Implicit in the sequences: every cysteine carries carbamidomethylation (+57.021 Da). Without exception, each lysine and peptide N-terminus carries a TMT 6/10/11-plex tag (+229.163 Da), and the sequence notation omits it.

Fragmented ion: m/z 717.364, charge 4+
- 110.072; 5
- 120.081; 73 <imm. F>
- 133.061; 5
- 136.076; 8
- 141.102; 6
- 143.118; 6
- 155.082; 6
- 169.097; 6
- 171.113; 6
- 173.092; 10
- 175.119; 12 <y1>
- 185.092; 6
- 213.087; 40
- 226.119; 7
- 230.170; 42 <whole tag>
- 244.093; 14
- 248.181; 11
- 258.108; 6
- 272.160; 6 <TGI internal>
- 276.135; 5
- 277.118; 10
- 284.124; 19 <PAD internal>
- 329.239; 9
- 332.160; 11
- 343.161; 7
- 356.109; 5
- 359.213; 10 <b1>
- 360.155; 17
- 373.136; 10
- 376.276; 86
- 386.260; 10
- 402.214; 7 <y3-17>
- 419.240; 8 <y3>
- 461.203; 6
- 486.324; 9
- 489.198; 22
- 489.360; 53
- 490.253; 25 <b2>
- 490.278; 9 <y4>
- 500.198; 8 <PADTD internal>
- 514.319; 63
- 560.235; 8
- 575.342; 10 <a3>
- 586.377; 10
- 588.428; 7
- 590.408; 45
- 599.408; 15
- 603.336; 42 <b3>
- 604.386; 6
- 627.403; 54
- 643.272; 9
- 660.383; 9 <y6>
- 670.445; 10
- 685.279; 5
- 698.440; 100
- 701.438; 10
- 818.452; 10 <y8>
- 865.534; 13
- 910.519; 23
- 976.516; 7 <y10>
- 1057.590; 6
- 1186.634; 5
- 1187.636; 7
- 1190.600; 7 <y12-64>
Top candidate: EMLLPADTDANVIMM[Oxidation]GTGTGIAPFR
Probability: 0.55
Alternatives: EMLLPADTDANVIM[Oxidation]MGTGTGIAPFR (confidence 0.30)
Too few site-determining ions to place the modification firmly.
Measured neutral mass: 2865.427 Da
Apparently also in the isolation window: VGQLAPDFEATAVVDQEFQTIK (4+, m/z 716.89): y1 376.28, b2 386.26, y2 489.36, b3 514.32, y3 590.41, b4 627.40, b5 698.44, y5 865.53, b7 910.52, b8 1057.59, b9 1186.63

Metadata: Species sampled: Synechococcus elongatus PCC 7942 = FACHB-805. Sample details: strain: PCC 7942; method: TMT labelling, nanoLC-MS/MS Q Exactive HF-X, HCD DDA; mixed conditions: uninduced, 2 h induced, 4 h induced degron system (3 replicates each). The enzyme used for digestion was trypsin.